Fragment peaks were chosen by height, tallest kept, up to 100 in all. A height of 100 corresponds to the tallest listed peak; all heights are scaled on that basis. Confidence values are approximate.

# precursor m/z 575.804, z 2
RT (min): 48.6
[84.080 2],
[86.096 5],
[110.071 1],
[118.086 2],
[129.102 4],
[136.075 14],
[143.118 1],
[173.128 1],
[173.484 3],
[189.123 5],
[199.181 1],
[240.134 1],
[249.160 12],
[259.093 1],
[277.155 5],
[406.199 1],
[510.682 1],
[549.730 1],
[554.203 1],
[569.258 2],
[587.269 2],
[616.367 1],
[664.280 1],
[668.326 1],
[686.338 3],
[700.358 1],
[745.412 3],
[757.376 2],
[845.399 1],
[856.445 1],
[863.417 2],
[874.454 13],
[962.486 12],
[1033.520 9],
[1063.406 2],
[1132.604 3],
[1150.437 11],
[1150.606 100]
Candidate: YLEEEKAVAV (confidence 99%)
Modified residues: none | Explained intensity: 81% | Cleavages seen: 7 of 9 | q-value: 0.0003 | Protein match: Lethal(3)malignant brain tumor-like protein 3 (L3MBTL3, Q96JM7) | Residues: 237-246 | Protein's organism: Homo sapiens | Measured neutral mass: 1149.593 Da | Order not shown by the fragments: Y1-L2, K6-A7
Marked peaks: 84.080 is Imm-K-NH3, 86.096 is Imm-L/I, 118.086 is y1+, 136.075 is Imm-Y, 189.123 is y2+, 249.160 is a2+, 277.155 is b2+, 406.199 is b3+, 616.367 is y6+, 664.280 is b5+, 745.412 is y7+, 845.399 is b7-H2O+, 856.445 is y8-H2O+, 863.417 is b7+, 874.454 is y8+, 962.486 is b8+, 1033.520 is b9+, 1150.606 is prec+

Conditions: Taxonomy: Homo sapiens. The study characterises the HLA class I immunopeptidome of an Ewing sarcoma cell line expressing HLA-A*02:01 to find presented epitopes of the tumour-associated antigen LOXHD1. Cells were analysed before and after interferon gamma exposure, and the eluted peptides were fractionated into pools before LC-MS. Experimental condition: run type: fraction series; strain: SK-N-MC expressing HLA-A*02:01; material: cells; health: Ewing sarcoma; treatment: untreated; extract: HLA class I peptides (bb7.2 immunoprecipitation); fraction: 6. The peptides were not produced by a protease digestion step. Spectra from Orbitrap Fusion.